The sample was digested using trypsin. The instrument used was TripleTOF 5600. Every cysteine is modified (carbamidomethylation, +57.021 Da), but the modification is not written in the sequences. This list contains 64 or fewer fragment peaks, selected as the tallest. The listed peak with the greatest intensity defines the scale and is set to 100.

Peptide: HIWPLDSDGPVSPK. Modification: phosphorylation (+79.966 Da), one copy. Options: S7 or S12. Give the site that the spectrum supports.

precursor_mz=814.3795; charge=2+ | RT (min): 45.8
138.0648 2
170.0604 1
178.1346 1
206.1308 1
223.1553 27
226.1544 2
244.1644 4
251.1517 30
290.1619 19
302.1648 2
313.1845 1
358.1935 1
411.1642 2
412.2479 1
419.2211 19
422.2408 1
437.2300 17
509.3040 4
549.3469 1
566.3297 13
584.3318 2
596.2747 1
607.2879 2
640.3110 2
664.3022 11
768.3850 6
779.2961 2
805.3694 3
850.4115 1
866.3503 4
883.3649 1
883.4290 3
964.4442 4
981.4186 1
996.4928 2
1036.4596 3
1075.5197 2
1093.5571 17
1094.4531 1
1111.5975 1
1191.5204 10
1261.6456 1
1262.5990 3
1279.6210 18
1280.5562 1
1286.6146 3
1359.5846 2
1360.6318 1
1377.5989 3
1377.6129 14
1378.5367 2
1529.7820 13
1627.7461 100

The position is S12, as in HIWPLDSDGPVS(+79.97)PK. y3 at 411.1642, y6 at 664.3022 and b8 at 964.4442 can be explained by S12 but not by S7.

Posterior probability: 99%
Assignments:
* 223.1553 = a2
* 226.1544 = y2-H2O
* 244.1644 = y2
* 251.1517 = b2
* 313.1845 = y3-H3PO4
* 411.1642 = y3
* 412.2479 = y4-H3PO4
* 419.2211 = b3-H2O
* 437.2300 = b3
* 509.3040 = y5-H3PO4
* 566.3297 = y6-H3PO4
* 596.2747 = y11^2
* 607.2879 = y5
* 640.3110 = y12-H3PO4^2
* 664.3022 = y6
* 768.3850 = y8-H3PO4
* 805.3694 = precursor-H2O^2
* 866.3503 = y8
* 883.4290 = y9-H3PO4
* 964.4442 = b8
* 996.4928 = y10-H3PO4
* 1093.5571 = y11-H3PO4
* 1191.5204 = y11
* 1279.6210 = y12-H3PO4
* 1286.6146 = b12-H3PO4
* 1359.5846 = y12-H2O
* 1377.6129 = y12
* 1627.7461 = precursor